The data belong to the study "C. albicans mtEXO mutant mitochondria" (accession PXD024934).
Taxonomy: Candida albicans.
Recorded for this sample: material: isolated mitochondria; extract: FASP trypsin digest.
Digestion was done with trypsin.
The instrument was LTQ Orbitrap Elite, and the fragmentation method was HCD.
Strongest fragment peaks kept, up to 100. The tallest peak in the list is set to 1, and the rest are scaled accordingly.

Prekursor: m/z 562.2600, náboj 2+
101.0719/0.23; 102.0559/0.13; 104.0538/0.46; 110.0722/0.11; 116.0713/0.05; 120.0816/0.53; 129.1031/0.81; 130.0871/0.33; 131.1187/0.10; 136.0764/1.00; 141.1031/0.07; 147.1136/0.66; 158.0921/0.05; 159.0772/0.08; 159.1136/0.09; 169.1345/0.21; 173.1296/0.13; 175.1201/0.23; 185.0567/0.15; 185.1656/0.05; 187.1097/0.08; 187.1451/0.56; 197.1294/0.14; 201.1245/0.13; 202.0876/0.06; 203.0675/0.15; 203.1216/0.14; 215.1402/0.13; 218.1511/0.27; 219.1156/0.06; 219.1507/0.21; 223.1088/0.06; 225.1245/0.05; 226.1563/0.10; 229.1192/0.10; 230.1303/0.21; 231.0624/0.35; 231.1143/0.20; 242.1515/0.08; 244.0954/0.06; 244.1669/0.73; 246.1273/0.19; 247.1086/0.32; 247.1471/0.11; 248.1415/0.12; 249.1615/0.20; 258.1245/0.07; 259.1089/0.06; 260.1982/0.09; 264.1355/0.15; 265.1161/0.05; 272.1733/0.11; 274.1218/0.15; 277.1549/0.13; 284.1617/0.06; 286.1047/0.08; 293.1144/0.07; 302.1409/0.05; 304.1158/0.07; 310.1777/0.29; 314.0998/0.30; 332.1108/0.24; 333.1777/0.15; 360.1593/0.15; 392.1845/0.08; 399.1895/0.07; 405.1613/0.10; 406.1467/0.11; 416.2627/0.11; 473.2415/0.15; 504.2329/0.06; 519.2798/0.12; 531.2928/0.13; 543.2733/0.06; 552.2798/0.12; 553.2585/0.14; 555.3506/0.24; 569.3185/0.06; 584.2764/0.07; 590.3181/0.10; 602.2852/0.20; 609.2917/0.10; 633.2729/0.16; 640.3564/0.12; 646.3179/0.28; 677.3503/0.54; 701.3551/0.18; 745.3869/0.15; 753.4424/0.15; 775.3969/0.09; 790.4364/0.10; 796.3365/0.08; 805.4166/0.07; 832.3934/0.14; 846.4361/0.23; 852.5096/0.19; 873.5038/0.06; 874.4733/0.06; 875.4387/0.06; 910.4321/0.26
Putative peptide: QYMVEYYK
How sure: 0.90
Modifications: none
Chemical formula: C53H74N10O15S
Calculated mass: 1122.5056 Da
Error: -0.1 ppm
Bonds covered: 6 of 7
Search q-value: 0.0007
Protein: Phospholipid/glycerol acyltransferase domain-containing protein (CAALFM_C209070CA, A0A1D8PIC6)
Location: 138-145
Measured neutral mass: 1122.505 Da
Peak labels: a1 at 101.0719, immonium E at 102.0559, immonium M at 104.0538, y1-18 at 129.1031, y1-17 at 130.0871, immonium Y at 136.0764, y1 at 147.1136, a2 at 264.1355, b2-18 at 274.1218, y2 at 310.1777, internal MVE at 360.1593, internal VEY at 392.1845, b3-18 at 405.1613, b3-17 at 406.1467, y3 at 473.2415, b4-18 at 504.2329, precursor-18(2+) at 553.2585, y4-18 at 584.2764, y4 at 602.2852, b5-18 at 633.2729, y5 at 701.3551, b6-18 at 796.3365, y6 at 832.3934
Probable second peptide in the scan: DDTISASVDAK, charge 2, m/z 561.27; its peaks: y2 at 218.1511, b2 at 231.0624, b3 at 332.1108, y3 at 333.1777, y5 at 519.2798, y6 at 590.3181, y7 at 677.3503, y8 at 790.4364